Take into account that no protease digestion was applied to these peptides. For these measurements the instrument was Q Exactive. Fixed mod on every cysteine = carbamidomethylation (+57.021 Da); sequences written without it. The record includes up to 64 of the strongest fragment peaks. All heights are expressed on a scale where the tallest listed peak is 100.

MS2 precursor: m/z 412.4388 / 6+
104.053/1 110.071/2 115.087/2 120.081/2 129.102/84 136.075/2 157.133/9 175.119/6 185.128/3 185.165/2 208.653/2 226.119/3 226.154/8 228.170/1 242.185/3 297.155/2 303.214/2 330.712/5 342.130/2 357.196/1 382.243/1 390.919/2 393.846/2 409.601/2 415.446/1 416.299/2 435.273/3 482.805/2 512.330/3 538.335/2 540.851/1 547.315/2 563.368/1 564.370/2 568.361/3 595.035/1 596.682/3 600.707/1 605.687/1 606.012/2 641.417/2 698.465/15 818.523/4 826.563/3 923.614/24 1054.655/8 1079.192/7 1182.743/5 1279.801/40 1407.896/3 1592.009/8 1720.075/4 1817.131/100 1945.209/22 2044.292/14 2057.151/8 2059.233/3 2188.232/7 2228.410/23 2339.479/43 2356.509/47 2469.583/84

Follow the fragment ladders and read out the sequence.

With m/z 412.4388 and charge 6+, the precursor has a neutral mass of 2468.589 Da.

y series read C-terminus first; origin at water plus a proton (19.018):
y1 175.119: +156.101 = R
y2 303.214: +128.095 = K
y3 416.299: +113.085 = L/I
y(n) 698.465: +282.166 = a gap of unknown composition
y(n) 826.563: +128.098 = K
y(n) 923.614: +97.051 = P
y(n) 1054.655: +131.041 = M
y(n) 1182.743: +128.088 = K
y(n) 1279.801: +97.058 = P
y(n) 1407.896: +128.095 = K
y(n) 1592.009: +184.113 = a gap consistent with A + L/I
y(n) 1720.075: +128.066 = Q
y(n) 1817.131: +97.056 = P
y(n) 1945.209: +128.078 = K
y(n) 2044.292: +99.083 = V
y(n) 2228.410: +184.118 = a gap consistent with A + L/I
y(n) 2356.509: +128.099 = K
MH+ - last y ion: 113.09 = L/I

Sequence with mass gaps: LK[184.118 Da]VKPQ[184.113 Da]KPKMPK[282.166 Da]LKR. Each L may be isoleucine.

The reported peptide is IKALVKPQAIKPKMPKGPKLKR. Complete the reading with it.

- AL: calculated 184.121, observed 184.118
- AI: calculated 184.121, observed 184.113
- GPK: calculated 282.169, observed 282.166
Peptide mass: 2468.587 Da (calculated).

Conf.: firm
Peak annotations:
104.053,Imm-M
157.133,int(AL-CO)
175.119,y1+
185.128,int(AL)
208.653,y3++
226.119,int(PQ)
226.154,int(KP)
228.170,int(VK)
242.185,b2+
297.155,int(PQA)
303.214,y2+
357.196,int(PKM)
409.601,prec-NH3^6
416.299,y3+
538.335,int(PQAIK)
698.465,y6+
826.563,y7+
923.614,y8+
1054.655,y9+
1079.192,y19++
1182.743,y10+
1279.801,y11+
1407.896,y12+
1592.009,y14+
1720.075,y15+
1817.131,y16+
1945.209,y17+
2044.292,y18+
2228.410,y20+
2339.479,y21-NH3+
2356.509,y21+
2469.583,prec+